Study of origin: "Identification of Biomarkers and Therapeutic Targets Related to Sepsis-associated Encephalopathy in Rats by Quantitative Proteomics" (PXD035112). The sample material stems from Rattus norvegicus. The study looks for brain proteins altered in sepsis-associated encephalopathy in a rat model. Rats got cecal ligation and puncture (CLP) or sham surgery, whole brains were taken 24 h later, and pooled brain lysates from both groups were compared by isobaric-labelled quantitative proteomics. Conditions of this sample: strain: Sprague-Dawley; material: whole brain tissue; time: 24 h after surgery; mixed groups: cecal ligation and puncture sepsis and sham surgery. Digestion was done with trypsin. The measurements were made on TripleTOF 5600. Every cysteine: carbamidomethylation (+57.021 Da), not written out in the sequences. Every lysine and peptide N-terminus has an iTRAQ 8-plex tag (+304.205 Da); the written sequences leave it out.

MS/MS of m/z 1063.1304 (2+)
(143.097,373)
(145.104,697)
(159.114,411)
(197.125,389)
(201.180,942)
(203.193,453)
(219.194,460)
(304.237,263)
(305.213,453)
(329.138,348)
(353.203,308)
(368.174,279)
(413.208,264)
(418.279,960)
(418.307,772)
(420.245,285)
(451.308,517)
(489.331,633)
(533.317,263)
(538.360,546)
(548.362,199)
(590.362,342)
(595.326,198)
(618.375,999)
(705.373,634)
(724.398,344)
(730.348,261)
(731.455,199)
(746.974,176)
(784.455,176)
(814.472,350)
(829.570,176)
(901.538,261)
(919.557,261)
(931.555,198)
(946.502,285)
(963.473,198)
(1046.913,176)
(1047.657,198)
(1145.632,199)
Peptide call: IAELTSQLQLADSK (0.90)
Formula: C79[13C]14H161N23[15N]2O30
Bond coverage: 5 of 13
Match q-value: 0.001
Protein: Protein phosphatase 1 regulatory subunit 21 (Ppp1r21, F1LYZ8)
Precursor neutral mass: 2124.246 Da
Marked peaks: 538.360 (y2 +SK) | 489.331 (b2 +IA) | 618.375 (b3 +E) | 731.455 (b4 +L) | 919.557 (b6 +TS) | 901.538 (b6-H2O) | 305.213 (cleaved tag)